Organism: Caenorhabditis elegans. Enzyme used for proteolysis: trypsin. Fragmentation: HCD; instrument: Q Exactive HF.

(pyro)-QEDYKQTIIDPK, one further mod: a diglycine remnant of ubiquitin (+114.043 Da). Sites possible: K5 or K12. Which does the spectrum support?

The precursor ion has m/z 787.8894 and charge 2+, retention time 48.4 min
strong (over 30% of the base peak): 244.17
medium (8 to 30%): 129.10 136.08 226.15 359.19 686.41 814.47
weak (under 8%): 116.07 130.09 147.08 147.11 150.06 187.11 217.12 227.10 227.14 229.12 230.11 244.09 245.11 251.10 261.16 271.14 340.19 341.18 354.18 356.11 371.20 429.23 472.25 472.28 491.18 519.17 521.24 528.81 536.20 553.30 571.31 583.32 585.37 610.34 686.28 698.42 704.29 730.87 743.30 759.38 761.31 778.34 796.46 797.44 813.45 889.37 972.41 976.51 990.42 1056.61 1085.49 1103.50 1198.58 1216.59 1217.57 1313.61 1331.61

Site assignment: K5 ((pyro)-QEDYK(gg)QTIIDPK). y2 at 244.17, y3 at 359.19 and y6 at 686.41: consistent with K5, not with K12.

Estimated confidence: 99%
Interpreted peaks: [(244.17, "y2"), (136.08, "imm. Y"), (359.19, "y3"), (686.41, "y6"), (814.47, "y7"), (129.10, "y1-H2O"), (226.15, "y2-H2O"), (147.11, "y1"), (761.31, "b5"), (472.28, "y4"), (1331.61, "b10"), (371.20, "K(gg)Q internal"), (491.18, "a4"), (585.37, "y5"), (1056.61, "y8"), (356.11, "b3"), (797.44, "y7-NH3"), (519.17, "b4"), (610.34, "y9^2"), (1085.49, "b8-H2O"), (889.37, "b6"), (341.18, "y3-H2O"), (1103.50, "b8"), (230.11, "QT internal"), (743.30, "b5-H2O"), (990.42, "b7"), (521.24, "DYK(gg) internal"), (972.41, "b7-H2O"), (528.81, "y8^2"), (1313.61, "b10-H2O"), (796.46, "y7-H2O"), (130.09, "y1-NH3"), (1216.59, "b9"), (472.25, "K(gg)QT internal"), (229.12, "ID internal"), (1198.58, "b9-H2O"), (227.14, "y2-NH3")]